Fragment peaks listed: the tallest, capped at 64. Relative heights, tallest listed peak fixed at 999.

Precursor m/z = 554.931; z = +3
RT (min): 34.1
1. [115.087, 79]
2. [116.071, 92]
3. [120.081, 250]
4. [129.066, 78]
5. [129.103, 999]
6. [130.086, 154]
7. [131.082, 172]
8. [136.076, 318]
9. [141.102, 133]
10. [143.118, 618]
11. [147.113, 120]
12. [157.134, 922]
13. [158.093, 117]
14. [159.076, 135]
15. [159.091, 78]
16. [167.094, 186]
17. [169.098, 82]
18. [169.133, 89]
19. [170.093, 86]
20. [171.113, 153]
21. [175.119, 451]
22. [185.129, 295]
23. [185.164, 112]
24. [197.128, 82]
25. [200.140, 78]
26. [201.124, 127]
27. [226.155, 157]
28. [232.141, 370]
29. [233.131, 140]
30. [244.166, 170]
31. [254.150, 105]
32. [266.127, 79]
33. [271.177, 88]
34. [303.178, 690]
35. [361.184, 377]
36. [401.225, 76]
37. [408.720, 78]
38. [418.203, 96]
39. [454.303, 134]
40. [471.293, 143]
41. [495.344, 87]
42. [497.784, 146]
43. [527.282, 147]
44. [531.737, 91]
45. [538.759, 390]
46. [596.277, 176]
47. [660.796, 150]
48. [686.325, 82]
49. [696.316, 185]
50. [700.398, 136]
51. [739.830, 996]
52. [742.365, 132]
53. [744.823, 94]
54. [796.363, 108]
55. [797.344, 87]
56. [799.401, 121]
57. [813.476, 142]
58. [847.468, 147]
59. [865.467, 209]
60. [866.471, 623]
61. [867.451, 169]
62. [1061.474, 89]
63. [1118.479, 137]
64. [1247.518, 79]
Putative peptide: ALSAEDMEIARDEGR
Estimated confidence: near certain, 99%
Close rivals: none in contention
Chemical formula: C66H111N21O27S
Calculated mass: 1661.7679 Da
Protein's organism: Streptomyces peucetius
Peak identities:
157.134 a(2)
158.093 y(1)-NH3
175.119 y(1)
185.129 b(2)
232.141 y(2)
244.166 a(3)
254.150 b(3)-H2O
361.184 y(3)
408.720 y(7)++
538.759 y(9)++
596.277 y(10)++
660.796 y(11)++
686.325 y(6)-NH3
696.316 y(12)++
739.830 y(13)++
799.401 y(7)-NH3

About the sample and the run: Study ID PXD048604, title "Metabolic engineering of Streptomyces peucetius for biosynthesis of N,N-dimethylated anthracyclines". The analysed material came from Streptomyces peucetius subsp. caesius. The sample was digested using trypsin. The instrument in this experiment was Q Exactive HF; ions were fragmented by HCD.